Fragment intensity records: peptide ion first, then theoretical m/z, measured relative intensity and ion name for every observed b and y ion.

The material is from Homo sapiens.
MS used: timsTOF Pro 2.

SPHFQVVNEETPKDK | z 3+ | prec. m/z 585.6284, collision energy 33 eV
[
390.23:0.468 (y3)
469.22:0.422 (b4)
487.29:0.367 (y4)
588.34:0.844 (y5)
597.28:0.707 (b5)
696.35:1.000 (b6)
717.37:0.542 (y12 2+)
717.38:0.542 (y6)
795.41:0.587 (b7)
846.42:0.422 (y7)
960.46:0.514 (y8)
1059.53:0.542 (y9)
1167.54:0.431 (b10)
]

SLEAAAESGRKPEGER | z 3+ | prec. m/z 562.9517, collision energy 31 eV
[
330.17:0.436 (b3)
401.20:0.457 (b4)
472.24:0.242 (b5)
508.27:0.382 (y9 2+)
572.79:0.328 (y10 2+)
587.28:0.441 (y5)
608.31:0.613 (y11 2+)
643.83:0.564 (y12 2+)
679.34:1.000 (y13 2+)
715.37:0.333 (y6)
743.87:0.532 (y14 2+)
928.50:0.355 (y8)
]

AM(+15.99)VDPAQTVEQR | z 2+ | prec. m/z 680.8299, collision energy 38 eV
[
303.18:0.975 (y2)
318.15:0.491 (b3)
432.22:0.687 (y3)
433.18:0.704 (b4)
531.29:0.729 (y4)
601.27:0.491 (b6)
632.34:0.508 (y5)
760.39:0.424 (y6)
831.43:1.000 (y7)
928.48:0.687 (y8)
1043.51:0.602 (y9)
1142.58:0.356 (y10)
1186.54:0.475 (b11)
]